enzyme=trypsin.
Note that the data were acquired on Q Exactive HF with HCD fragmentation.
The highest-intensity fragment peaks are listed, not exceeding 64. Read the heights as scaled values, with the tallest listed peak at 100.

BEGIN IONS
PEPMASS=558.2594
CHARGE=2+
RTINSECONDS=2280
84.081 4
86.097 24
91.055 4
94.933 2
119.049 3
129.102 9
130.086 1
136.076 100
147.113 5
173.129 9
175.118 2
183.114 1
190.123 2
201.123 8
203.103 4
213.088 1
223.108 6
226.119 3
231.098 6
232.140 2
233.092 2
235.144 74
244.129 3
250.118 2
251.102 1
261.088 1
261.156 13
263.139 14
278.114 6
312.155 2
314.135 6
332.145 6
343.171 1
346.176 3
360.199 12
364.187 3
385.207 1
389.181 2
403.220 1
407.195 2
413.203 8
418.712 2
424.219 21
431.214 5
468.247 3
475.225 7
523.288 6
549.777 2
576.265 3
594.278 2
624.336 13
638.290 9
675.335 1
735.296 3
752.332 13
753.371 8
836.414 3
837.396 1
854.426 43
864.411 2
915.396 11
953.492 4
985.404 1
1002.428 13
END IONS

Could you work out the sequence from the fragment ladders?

The precursor at m/z 558.2594, charge 2+, has a neutral mass of 1114.504 Da.

y ions in order from the C-terminus, measured from water plus a proton (19.018):
y1 175.118: +156.100 = R
y2 232.140: +57.022 = G
y3 360.199: +128.059 = Q
y4 475.225: +115.026 = D
y5 638.290: +163.065 = Y
y6 752.332: +114.042 = N
y7 915.396: +163.064 = Y
y8 1002.428: +87.032 = S
Interval from the last y ion to the full peptide (MH+): 113.08 = L/I

b series, N-terminal end first, starting from the mass of a proton (1.007):
b2 201.123: +200.116 = a gap consistent with L/I + S, or T + V
b3 364.187: +163.064 = Y

The matching sequence is ISYNYDQGR, which has a calculated mass of 1114.504 Da. The masses do not tell L from I, so that choice is not read from the ladders.

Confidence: firm
Ions assigned:
* 86.10 = immonium L/I
* 136.08 = immonium Y
* 173.13 = a2
* 175.12 = y1
* 183.11 = b2-H2O
* 201.12 = b2
* 223.11 = internal SY-CO
* 232.14 = y2
* 233.09 = internal SY-H2O
* 250.12 = internal YN-CO
* 251.10 = internal SY
* 278.11 = internal YN
* 343.17 = y3-NH3
* 346.18 = b3-H2O
* 360.20 = y3
* 364.19 = b3
* 475.23 = y4
* 638.29 = y5
* 752.33 = y6
* 915.40 = y7
* 985.40 = y8-NH3
* 1002.43 = y8
Probable second peptide in the scan: YVTETVYNK, 2+, precursor 558.78. Ions: y1 147.11, y2 261.16, b2 263.14, y3 424.22, y4 523.29, b5 594.28, y5 624.34, y7 854.43, y8 953.49